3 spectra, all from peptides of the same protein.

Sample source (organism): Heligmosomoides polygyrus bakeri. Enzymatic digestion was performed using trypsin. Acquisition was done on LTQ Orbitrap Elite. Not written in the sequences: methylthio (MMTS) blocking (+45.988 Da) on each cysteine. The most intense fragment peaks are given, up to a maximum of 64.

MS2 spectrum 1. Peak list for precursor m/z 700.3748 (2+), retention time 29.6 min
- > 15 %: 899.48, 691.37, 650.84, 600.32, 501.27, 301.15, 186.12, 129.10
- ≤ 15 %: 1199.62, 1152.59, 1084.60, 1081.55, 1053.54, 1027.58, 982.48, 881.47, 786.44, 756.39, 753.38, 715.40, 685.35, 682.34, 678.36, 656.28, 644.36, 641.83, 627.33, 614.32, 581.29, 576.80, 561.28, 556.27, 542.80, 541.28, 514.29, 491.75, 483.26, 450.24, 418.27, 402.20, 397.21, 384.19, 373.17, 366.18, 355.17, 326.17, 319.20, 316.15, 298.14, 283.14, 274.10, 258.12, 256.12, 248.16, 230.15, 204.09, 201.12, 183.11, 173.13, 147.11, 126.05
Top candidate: VTDGKP[+15.9949]AAPEVATK [90%]
What each peak is: y1-18 at 129.10; y1 at 147.11; a2 at 173.13; b2-18 at 183.11; b2 at 201.12; y2-18 at 230.15; y2 at 248.16; TDG internal at 274.10; b3-18 at 298.14; DGK internal at 301.15; b3 at 316.15; y3 at 319.20; PEV internal at 326.17; b4 at 373.17; APEV internal at 397.21; TDGK internal at 402.20; y4 at 418.27; y9^2+ at 450.24; b5-18 at 483.26; b10^2+ at 491.75; b5 at 501.27; y10^2+ at 514.29; b11^2+ at 541.28; y11^2+ at 542.80; b12^2+ at 576.80; P[+15.9949]AAPEV internal at 581.29; y12^2+ at 600.32; b6 at 614.32; b13^2+ at 627.33; y13-18^2+ at 641.83; y6 at 644.36; y13^2+ at 650.84; b7 at 685.35; parent-18^2+ at 691.37; y7 at 715.40; b8 at 756.39; y8 at 786.44; y9-18 at 881.47; y9 at 899.48; b10 at 982.48; y10 at 1027.58; b11 at 1081.55; y11 at 1084.60; b12 at 1152.59; y12 at 1199.62

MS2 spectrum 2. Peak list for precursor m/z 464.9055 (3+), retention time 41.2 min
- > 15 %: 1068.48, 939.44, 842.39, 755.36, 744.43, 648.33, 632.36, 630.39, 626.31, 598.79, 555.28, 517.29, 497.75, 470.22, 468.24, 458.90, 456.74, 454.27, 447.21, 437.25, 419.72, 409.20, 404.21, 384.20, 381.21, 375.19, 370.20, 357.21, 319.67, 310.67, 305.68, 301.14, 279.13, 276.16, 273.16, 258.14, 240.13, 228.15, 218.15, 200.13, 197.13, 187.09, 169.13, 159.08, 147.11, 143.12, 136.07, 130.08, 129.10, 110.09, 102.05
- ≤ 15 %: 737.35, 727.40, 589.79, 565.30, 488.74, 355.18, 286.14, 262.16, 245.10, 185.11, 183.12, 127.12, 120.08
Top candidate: PVKEPSEASSYAK [99%]
What each peak is: immonium E at 102.05; immonium Y at 136.07; y1 at 147.11; AS internal at 159.08; a2 at 169.13; b2 at 197.13; y2 at 218.15; b5^2+ at 276.16; b6-18^2+ at 310.67; b6^2+ at 319.67; VKE internal at 357.21; b7-18^2+ at 375.19; y3 at 381.21; b7^2+ at 384.20; b8^2+ at 419.72; b4 at 454.27; parent-18^3+ at 458.90; y4 at 468.24; y9^2+ at 470.22; b10-18^2+ at 497.75; y5 at 555.28; y11-18^2+ at 589.79; y11^2+ at 598.79; y6 at 626.31; y12^2+ at 648.33; y7-18 at 737.35; y7 at 755.36; y8 at 842.39; y9 at 939.44; y10 at 1068.48

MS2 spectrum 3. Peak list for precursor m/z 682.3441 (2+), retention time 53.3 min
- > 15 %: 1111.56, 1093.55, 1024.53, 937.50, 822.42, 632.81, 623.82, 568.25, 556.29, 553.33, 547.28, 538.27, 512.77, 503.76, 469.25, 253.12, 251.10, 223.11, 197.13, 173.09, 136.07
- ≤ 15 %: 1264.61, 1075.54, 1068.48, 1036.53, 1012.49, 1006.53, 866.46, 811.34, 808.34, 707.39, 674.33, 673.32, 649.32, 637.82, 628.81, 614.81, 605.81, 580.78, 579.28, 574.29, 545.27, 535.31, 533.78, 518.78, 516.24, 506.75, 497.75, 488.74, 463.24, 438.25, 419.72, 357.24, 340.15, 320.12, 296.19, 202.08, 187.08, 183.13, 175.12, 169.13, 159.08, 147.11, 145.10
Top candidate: VPVKEPSEASSYA [90%]
What each peak is: immonium Y at 136.07; a2 at 169.13; b2 at 197.13; y2 at 253.12; y3 at 340.15; b9^2+ at 469.25; b10-18^2+ at 503.76; b10^2+ at 512.77; b11-18^2+ at 547.28; b11^2+ at 556.29; b12-18^2+ at 628.81; y12^2+ at 632.81; b12^2+ at 637.82; y8 at 811.34; b8 at 866.46; b9 at 937.50; b10 at 1024.53; y10 at 1068.48; b11-18 at 1093.55; b11 at 1111.56; y12 at 1264.61

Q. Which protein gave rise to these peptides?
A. DUF4794 domain-containing protein (HPBE_LOCUS426, A0A183F2Q1).

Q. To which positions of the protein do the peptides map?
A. VPVKEPSEASSYA (215-227), PVKEPSEASSYAK (216-228), VTDGKPAAPEVATK (229-242).

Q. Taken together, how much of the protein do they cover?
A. Together they cover 28 out of 355 residues (8%).